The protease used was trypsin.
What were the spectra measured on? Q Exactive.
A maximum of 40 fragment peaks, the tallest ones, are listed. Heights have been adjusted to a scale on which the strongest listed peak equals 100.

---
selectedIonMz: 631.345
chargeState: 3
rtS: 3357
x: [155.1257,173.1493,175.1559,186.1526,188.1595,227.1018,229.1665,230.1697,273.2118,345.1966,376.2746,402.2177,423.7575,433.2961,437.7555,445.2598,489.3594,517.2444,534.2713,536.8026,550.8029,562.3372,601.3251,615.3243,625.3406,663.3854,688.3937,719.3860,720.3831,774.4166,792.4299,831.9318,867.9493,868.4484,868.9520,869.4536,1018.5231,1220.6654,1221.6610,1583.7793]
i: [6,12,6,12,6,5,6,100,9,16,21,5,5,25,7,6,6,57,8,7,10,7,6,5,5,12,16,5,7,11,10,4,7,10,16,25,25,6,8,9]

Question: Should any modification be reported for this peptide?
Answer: Yes. The peptide carries the following: a TMT 6/10/11-plex tag on the N-terminus, a TMT 6/10/11-plex tag on K4, deamidation on Q9 and a TMT 6/10/11-plex tag on K11.

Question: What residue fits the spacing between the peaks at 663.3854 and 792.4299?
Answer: Subtraction gives 129.0445, which matches the residue mass of glutamate (E) (129.0426).

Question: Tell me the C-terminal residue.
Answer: Lysine (K).

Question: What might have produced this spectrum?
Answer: (tmt)-DGDK(tmt)PEETQ(deam)GK(tmt)
Certainty: near certain
Other contenders: none in contention

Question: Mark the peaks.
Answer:
227.10 → int PE
230.17 → tag ion
345.20 → b1+
376.27 → y1+
402.22 → b2+
433.30 → y2+
437.76 → b4++
517.24 → b3+
550.80 → b6++
562.34 → y3+
615.32 → b7++
625.34 → precursor-H2O+++
663.39 → y4+
688.39 → y8++
774.42 → y10++
792.43 → y5+
1018.52 → y7+

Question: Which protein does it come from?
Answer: Neutral alpha-glucosidase AB (GANAB, Q14697), residues 207 to 217.

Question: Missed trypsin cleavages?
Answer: Zero.